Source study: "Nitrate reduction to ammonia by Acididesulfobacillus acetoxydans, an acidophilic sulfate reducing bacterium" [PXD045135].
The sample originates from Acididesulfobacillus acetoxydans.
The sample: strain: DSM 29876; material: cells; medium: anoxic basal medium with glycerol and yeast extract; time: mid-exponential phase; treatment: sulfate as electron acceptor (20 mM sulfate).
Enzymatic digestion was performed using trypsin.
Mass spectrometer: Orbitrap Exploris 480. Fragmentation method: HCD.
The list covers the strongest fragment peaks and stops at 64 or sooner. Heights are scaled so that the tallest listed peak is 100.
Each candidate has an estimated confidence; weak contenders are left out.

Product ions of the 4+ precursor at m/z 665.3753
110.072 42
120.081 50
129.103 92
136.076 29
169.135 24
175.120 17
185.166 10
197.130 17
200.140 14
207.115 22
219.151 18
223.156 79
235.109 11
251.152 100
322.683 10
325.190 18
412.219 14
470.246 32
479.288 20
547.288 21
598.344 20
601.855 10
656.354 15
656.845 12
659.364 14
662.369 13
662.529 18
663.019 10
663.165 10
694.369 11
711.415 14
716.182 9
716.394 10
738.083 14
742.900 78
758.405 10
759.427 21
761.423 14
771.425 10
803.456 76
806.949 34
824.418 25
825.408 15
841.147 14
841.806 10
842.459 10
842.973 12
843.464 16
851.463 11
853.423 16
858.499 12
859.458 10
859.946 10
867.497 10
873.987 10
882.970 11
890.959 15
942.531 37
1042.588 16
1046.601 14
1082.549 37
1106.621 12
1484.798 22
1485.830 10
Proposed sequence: HLPVQSISLAKPSLDDVFLKHTGR
Match probability: 99%
Formula: C120H196N34O34 | Theoretical neutral mass: 2657.4653 Da | Precursor error: +2.5 ppm | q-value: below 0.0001 | Source protein: ABC transporter (DEACI_1023, A0A8S0X3U3) | Location: 295-318
Matched peaks: [(175.120, "y1 +R"), (470.246, "y4 +HTG"), (598.344, "y5 +K"), (711.415, "y6 +L"), (858.499, "y7 +F"), (479.288, "y8++ +V"), (694.369, "y12++"), (1484.798, "y13 +P"), (742.900, "y13++"), (806.949, "y14++ +K"), (842.459, "y15++ +A"), (942.531, "y17++ +SL"), (1042.588, "y19++ +SI"), (1106.621, "y20++ +Q"), (738.083, "y20+++"), (803.456, "y22+++ +PV"), (841.147, "y23+++ +L"), (251.152, "b2 +HL"), (662.369, "b6"), (1046.601, "b10"), (851.463, "b16++"), (322.683, "b6-H2O++"), (223.156, "a2"), (169.135, "internal PV-CO"), (197.130, "internal PV"), (200.140, "internal AK"), (325.190, "internal PVQ"), (412.219, "internal PVQS"), (110.072, "H immonium"), (120.081, "F immonium")]